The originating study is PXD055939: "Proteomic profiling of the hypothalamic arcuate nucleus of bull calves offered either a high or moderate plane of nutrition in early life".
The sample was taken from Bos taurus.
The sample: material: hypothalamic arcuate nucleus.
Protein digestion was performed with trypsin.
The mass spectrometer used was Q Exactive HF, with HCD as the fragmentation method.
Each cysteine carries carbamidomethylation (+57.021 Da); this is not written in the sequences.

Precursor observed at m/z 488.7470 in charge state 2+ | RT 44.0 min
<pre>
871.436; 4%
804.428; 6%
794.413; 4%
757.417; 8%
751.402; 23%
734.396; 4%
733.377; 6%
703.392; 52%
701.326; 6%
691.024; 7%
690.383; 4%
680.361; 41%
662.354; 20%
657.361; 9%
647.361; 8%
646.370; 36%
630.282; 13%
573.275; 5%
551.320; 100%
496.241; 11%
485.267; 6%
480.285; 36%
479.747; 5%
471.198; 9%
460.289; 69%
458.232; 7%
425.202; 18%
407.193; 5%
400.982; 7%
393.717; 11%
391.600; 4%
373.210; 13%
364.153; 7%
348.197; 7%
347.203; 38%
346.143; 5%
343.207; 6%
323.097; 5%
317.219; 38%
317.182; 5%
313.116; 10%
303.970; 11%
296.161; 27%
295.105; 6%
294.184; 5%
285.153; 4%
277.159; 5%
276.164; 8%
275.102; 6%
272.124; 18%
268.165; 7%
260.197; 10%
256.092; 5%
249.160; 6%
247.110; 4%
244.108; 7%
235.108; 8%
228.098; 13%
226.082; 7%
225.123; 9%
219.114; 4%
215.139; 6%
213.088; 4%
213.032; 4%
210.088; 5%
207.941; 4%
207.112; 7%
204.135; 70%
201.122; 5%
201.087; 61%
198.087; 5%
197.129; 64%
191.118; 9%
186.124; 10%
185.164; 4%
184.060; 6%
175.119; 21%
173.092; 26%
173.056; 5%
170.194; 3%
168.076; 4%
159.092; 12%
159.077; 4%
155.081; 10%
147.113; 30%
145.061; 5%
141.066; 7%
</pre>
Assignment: DGTGWIATR
How sure: near certain
Chemical formula: C42H65N13O14; Matched intensity: 24%; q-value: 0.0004; Taxon: Bos taurus; Measured neutral mass: 975.479 Da; Order taken from the database: D1-G2
Fragment ions:
a2: 145.061
imm. W: 159.092
b2: 173.056
y1: 175.119
b3-H2O: 256.092
y2: 276.164
b4-H2O: 313.116
y3: 347.203
y7-H2O 2+: 393.717
y4: 460.289
parent-H2O 2+: 479.747
b6: 630.282
y5: 646.370
b7: 701.326
y6: 703.392
y7: 804.428